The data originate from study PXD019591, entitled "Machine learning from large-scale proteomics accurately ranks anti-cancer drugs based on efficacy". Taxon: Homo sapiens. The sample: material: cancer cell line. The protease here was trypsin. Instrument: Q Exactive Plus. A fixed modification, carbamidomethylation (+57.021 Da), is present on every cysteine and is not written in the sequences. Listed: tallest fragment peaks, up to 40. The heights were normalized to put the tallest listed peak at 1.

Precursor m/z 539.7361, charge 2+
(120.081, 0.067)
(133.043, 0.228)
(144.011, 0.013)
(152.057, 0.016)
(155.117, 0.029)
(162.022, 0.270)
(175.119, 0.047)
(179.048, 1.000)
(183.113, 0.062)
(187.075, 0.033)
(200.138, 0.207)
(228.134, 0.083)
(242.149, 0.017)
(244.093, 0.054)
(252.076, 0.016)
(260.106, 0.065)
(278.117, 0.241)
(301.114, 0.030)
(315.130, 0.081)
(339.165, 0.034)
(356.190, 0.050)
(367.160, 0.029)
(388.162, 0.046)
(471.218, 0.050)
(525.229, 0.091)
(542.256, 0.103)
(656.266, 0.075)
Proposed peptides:
1. NLQDAMQVC, probability 99%
PTMs: only the fixed ones
Elemental formula: C42H71N13O16S2
Precursor mass error: -0.6 ppm
Explained intensity: 80%
Bonds covered: 6 of 8
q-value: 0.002
Peak annotations:
(120.081, 0.067) = n/a
(133.043, 0.228) = imm. C(cam)
(144.011, 0.013) = n/a
(152.057, 0.016) = n/a
(155.117, 0.029) = n/a
(162.022, 0.270) = n/a
(175.119, 0.047) = n/a
(179.048, 1.000) = y1+
(183.113, 0.062) = n/a
(187.075, 0.033) = n/a
(200.138, 0.207) = a2+
(228.134, 0.083) = b2+
(242.149, 0.017) = int LQ
(244.093, 0.054) = int QD
(252.076, 0.016) = n/a
(260.106, 0.065) = y2-H2O+
(278.117, 0.241) = y2+
(301.114, 0.030) = n/a
(315.130, 0.081) = int QDA
(339.165, 0.034) = b3-NH3+
(356.190, 0.050) = b3+
(367.160, 0.029) = n/a
(388.162, 0.046) = y3-H2O+
(471.218, 0.050) = b4+
(525.229, 0.091) = b5-NH3+
(542.256, 0.103) = b5+
(656.266, 0.075) = b6-NH3+